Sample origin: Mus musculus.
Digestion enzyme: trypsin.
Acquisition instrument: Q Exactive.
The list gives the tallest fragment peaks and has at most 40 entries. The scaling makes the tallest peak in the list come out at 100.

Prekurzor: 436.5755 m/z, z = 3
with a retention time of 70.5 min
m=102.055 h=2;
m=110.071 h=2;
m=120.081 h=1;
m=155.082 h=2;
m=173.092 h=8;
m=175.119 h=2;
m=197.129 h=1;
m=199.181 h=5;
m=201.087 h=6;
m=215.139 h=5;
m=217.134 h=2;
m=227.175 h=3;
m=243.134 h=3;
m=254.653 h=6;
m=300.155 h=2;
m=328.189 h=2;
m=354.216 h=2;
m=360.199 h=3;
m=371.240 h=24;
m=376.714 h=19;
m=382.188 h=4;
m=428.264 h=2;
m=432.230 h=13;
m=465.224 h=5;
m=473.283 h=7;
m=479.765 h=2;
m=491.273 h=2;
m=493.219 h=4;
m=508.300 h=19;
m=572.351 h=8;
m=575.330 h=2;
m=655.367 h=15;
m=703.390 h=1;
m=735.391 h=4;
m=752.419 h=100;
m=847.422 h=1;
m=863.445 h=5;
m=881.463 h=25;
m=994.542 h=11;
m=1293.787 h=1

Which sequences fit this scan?
* AEILEPFHPVR (0.99)

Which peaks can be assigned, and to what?
* 752.42 = y6
* 881.46 = y7
* 371.24 = y3
* 508.30 = y4
* 376.71 = y6++
* 655.37 = y5
* 432.23 = y7-H2O++
* 994.54 = y8
* 173.09 = a2
* 201.09 = b2
* 254.65 = y4++
* 863.45 = y7-H2O
* 215.14 = internal-EI-CO
* 199.18 = internal-IL-CO
* 382.19 = internal-PFH
* 735.39 = y6-NH3
* 227.18 = internal-IL
* 243.13 = internal-EI
* 175.12 = y1
* 110.07 = imm(H)
* 491.27 = y4-NH3
* 328.19 = y5++
* 102.06 = imm(E)
* 354.22 = y3-NH3
* 197.13 = internal-PV
* 120.08 = imm(F)

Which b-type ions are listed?
b2.

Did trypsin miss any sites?
None were missed.

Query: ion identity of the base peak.
m/z 752.419 is assigned as y6, that is, the last 6 residues (PFHPVR), charge 1+.

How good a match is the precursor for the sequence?
The calculated m/z comes out at 436.5751, for an error of +1.0 ppm.